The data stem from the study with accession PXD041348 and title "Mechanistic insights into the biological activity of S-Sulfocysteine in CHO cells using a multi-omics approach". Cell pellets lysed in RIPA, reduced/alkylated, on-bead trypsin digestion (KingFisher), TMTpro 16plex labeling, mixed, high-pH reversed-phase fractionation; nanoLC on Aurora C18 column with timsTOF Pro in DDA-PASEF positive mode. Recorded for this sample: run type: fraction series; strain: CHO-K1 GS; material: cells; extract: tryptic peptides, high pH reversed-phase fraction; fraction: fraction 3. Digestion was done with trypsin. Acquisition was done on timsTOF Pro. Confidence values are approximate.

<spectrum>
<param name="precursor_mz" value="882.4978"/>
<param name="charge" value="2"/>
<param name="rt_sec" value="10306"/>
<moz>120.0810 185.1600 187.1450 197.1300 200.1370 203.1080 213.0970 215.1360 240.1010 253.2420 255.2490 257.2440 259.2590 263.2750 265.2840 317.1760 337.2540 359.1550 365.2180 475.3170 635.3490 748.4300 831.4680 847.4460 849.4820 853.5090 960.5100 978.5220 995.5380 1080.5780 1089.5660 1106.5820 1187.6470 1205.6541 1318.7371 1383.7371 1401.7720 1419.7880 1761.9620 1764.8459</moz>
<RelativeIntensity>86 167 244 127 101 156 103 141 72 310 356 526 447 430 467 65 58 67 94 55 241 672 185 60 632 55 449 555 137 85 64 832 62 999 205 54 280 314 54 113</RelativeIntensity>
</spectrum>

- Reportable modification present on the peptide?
  Yes. On the peptide: a TMTpro tag on the N-terminus and carbamidomethylation on C3.

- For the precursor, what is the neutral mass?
  With 1.00728 as the proton mass, (m/z − 1.00728) × 2 = 1762.981 Da.

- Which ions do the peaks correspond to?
  359.1550 = internal-TEQ | 475.3170 = b2 | 635.3490 = b3 | 748.4300 = b4 | 831.4680 = b5-H2O | 849.4820 = b5 | 960.5100 = b6-H2O | 978.5220 = b6 | 1089.5660 = b7-NH3 | 1106.5820 = b7 | 1187.6470 = b8-H2O | 1205.6541 = b8 | 1318.7371 = b9 | 1401.7720 = b10-H2O | 1419.7880 = b10

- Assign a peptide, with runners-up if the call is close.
    (tmtpro)-VAC(cam)ITEQVLTLVN	very high, 99%

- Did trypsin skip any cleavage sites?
  Zero.

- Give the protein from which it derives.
  Dolichyl-diphosphooligosaccharide--protein glycosyltransferase subunit 1 (Rpn1, G3HID0), residues 477 to 489.